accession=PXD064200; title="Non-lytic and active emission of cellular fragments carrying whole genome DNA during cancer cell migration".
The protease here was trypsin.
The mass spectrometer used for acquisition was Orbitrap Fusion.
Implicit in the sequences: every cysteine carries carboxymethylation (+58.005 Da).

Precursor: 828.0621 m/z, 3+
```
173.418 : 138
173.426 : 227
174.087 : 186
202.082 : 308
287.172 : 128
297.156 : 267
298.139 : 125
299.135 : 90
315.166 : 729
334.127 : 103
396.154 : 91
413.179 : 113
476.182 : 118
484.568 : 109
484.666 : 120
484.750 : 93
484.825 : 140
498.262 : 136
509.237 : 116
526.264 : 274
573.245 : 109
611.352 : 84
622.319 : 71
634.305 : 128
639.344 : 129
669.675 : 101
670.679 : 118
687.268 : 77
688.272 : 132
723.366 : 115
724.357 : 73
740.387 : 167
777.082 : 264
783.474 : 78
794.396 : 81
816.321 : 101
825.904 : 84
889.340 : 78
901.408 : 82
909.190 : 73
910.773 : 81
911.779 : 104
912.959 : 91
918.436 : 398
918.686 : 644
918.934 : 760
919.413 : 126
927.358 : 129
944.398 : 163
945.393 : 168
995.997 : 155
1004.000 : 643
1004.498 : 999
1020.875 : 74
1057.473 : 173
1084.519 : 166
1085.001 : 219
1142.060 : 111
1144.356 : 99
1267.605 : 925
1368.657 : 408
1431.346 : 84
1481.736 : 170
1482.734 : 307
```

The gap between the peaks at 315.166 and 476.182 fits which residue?
Gap of 161.016 observed, consistent with residue mass 161.015 for cysteine (C) with carboxymethylation.

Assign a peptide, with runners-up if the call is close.
- NSLCPSGGNILTPLLQQDCHQK 0.99

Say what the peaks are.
{"y5": 688.272, "y6": 816.321, "y7": 944.398, "y8": 1057.473, "y10": 1267.605, "y10^2": 634.305, "y11": 1368.657, "y12": 1481.736, "y18^2": 1004.000, "y19^2": 1084.519, "b2": 202.082, "b3": 315.166, "b4": 476.182, "y7-17": 927.358, "b3-18": 297.156, "b3-17": 298.139, "a2": 174.087, "a3": 287.172, "int(PSGG)": 299.135, "int(PSGGN)": 413.179, "int(PSGGNI)": 526.264, "y18^2 M+1": 1004.498}

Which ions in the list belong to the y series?
y5, y6, y7, y8, y10, y11, y12, y18 and y19.

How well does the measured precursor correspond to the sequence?
Calculated m/z 828.0615 implies an error of +0.7 ppm.

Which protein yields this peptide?
CD81 antigen (Cd81, P35762), residues 172 to 193.